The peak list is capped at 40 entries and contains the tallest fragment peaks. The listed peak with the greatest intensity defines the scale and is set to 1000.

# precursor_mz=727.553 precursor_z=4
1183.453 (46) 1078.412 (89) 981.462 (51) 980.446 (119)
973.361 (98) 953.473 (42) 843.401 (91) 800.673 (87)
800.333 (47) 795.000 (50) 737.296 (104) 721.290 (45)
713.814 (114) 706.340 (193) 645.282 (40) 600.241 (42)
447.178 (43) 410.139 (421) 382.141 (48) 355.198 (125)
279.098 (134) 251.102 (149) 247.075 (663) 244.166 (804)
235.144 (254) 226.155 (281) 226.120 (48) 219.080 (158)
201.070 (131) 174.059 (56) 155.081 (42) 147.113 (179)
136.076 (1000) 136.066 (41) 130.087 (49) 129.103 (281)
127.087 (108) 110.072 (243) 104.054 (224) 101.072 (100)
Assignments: 147.113: y1 +K, 244.166: y2 +P, 706.340: y6, 843.401: y7 +H, 980.446: y8 +H, 645.282: y11++ +GHD, 713.814: y12++ +H, 800.333: y21+++, 247.075: b2 +MD, 410.139: b3 +Y, 129.103: y1-H2O, 130.087: y1-NH3, 226.155: y2-H2O, 355.198: y3-H2O, 219.080: a2, 382.141: a3, 127.087: int(GP-CO), 155.081: int(GP), 226.120: int(PQ), 251.102: int(DY-CO), 279.098: int(DY), 101.072: Q immonium, 104.054: M immonium, 110.072: H immonium, 136.076: Y immonium, 800.673: y21+++ iso1
ID: MDYVGPQDDHAHDHGHDHHGFEEPK (90%)
Intensity explained: 84%
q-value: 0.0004
From protein: Cytochrome c oxidase subunit 4, mitochondrial (cox-4, P06809)
Protein positions: 151-175
Organism: Neurospora crassa
Order taken from the database: M1-D2, G5-D13, G15-D17, G20-E23

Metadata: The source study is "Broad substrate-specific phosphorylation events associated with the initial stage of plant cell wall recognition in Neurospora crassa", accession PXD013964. The origin of the sample is Neurospora crassa. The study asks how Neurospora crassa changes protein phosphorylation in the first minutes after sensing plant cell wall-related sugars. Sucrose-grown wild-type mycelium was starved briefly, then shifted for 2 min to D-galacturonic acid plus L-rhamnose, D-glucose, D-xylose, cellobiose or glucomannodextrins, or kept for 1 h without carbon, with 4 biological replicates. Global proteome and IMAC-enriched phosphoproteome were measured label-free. Proteins were digested with trypsin. Measurements were performed with Q Exactive as the instrument.